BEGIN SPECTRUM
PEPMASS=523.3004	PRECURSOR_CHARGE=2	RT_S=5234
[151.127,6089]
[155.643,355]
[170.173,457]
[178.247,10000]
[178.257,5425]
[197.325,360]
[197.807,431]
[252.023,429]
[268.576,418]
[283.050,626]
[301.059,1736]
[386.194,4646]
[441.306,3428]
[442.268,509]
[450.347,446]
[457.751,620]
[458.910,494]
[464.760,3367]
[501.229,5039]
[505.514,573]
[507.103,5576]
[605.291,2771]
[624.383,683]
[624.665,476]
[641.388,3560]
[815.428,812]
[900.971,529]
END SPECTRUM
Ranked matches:
- YLQAEPIVL (90%)
Mods: none | Elemental formula: C50H80N10O14 | Calculated monoisotopic mass: 1044.5855 Da | Mass error: +0.7 ppm | Backbone bonds with an ion: 3 of 8 | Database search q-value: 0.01 | Source protein: Transcription factor HIVEP2 (HIVEP2, P31629) | Protein positions: 2161-2169 | Taxon: Homo sapiens
Peak annotations:
m/z 441.306: y4
m/z 641.388: y6
m/z 605.291: b5
m/z 815.428: b7

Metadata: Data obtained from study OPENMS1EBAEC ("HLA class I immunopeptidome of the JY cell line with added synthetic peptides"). The sample was prepared from Homo sapiens. The sample: strain: JY cell line. Data were acquired on peptides that had not been treated with a protease. How were the ions fragmented? By CID.